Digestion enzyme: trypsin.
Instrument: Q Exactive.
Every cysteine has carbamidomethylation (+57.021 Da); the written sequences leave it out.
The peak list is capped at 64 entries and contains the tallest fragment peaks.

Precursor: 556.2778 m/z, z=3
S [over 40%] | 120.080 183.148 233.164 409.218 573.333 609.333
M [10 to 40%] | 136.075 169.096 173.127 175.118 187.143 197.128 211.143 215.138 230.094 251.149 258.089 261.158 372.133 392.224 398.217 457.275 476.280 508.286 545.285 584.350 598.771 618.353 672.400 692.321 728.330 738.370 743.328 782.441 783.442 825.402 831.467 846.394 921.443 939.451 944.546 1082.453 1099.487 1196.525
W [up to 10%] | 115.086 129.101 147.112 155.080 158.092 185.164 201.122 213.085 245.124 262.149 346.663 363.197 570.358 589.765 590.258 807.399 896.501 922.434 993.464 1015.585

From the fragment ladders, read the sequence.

Neutral mass 1665.812 Da (precursor m/z 556.2778, 3+).

y series | from C-terminus | start H2O + H+ (19.018):
y1 175.118: +156.100 = R
y2 262.149: +87.031 = S
y3 409.218: +147.069 = F
y4 508.286: +99.068 = V
y5 609.333: +101.047 = T
y6 738.370: +129.037 = E
y7 825.402: +87.032 = S
y8 939.451: +114.049 = N
y9 1099.487: +160.036 = C(+57.02)
y10 1196.525: +97.038 = P
Going from the last y ion to the whole peptide (MH+): 470.29 = a gap, not read here

What the steps support is <gap 470.29>PCNSETVFSR; they leave the rest open.

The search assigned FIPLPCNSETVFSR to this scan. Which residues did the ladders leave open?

470.29 Da is FIPL, whose residues add up to 470.289.
Peptide mass: 1665.818 Da (calculated).

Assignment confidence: confident, 99%
Peak labels: F immonium = 120.080; y5 = 609.333; a2 = 233.164; y3 = 409.218; int. IP-CO = 183.148; y1 = 175.118; y10 = 1196.525; y4 = 508.286; y8 = 939.451; y6 = 738.370; int. IP = 211.143; y7 = 825.402; int. PC = 258.089; y9 = 1099.487; int. PC-CO = 230.094; y10++ = 598.771; int. PCN = 372.133; b2 = 261.158; y9-NH3 = 1082.453; y8-H2O = 921.443; int. TV-CO = 173.127; y10-NH3++ = 590.258; int. TV = 201.122; y2 = 262.149; y10-H2O++ = 589.765; y1-NH3 = 158.092; y2-NH3 = 245.124; y8-NH3 = 922.434; y7-H2O = 807.399
Likely co-fragmented peptide: LHFFM[Oxidation]PGFVPLTSR, 3+, precursor 555.63. Ions: b2 = 251.149; y3 = 363.197; b3 = 398.217; y4 = 476.280; b4 = 545.285; y5 = 573.333; y6 = 672.400; b5 = 692.321; b7 = 846.394; b8 = 993.464